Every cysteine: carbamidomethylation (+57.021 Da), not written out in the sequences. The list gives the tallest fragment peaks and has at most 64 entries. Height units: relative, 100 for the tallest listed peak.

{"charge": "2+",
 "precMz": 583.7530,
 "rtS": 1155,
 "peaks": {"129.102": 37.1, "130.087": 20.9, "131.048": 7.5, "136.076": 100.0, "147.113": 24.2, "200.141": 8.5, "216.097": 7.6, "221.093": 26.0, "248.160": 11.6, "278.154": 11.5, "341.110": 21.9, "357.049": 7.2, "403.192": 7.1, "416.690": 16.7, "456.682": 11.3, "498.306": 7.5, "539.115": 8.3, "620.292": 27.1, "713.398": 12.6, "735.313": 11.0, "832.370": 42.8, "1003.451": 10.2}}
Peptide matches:
#1 YGNPDGPGMMK | high
Modifications: none | Chemical formula: C49H75N13O16S2 | Calculated monoisotopic mass: 1165.4896 Da | Intensity explained: 72% | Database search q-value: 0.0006 | Stretches of unproven order: Y1-G2, G6-M9
Interpreted peaks: y1-H2O (129.102), y1-NH3 (130.087), Imm-Y (136.076), y1 (147.113), b2 (221.093), y2 (278.154), y8++ (416.690), y6 (620.292), y7 (735.313), y8 (832.370)

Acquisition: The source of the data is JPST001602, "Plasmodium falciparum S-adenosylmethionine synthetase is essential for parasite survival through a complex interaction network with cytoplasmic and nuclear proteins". Recorded for this sample: organism: Plasmodium falciparum; strain: NF54; extract: streptavidin pull-down of biotinylated proteins; method: nanoLC-MS/MS Orbitrap Exploris 480 DDA positive mode. The protease used was trypsin. Fragmentation by HCD.